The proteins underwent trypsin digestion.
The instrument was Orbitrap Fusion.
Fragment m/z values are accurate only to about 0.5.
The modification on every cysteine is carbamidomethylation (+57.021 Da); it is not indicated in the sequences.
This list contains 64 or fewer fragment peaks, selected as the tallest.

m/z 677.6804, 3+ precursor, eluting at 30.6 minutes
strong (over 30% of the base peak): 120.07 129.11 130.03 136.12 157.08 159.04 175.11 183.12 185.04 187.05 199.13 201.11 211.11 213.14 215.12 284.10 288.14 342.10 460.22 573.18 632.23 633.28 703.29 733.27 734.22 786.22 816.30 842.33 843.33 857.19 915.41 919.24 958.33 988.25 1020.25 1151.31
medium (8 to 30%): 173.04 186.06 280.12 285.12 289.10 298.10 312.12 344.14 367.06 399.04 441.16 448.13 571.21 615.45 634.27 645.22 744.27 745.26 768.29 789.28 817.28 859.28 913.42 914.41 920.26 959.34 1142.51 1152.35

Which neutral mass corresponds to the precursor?
2030.019 Da; that is (m/z − 1.00728) times 3.

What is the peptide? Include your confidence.
* ISSANAVSAPLTWCIGDLR - firm, 99%

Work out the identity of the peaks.
y1-H2O: 157.08
imm(W): 159.04
a2: 173.04
y1: 175.11
b2: 201.11
y2: 288.14
y6^2: 367.06
b10-H2O^2 or b10-NH3^2: 441.16
y4: 460.22
y5: 573.18
y6: 733.27
y6 M+1: 734.22
y13^2: 744.27
b15^2: 786.22
y7: 919.24
y7 M+1: 920.26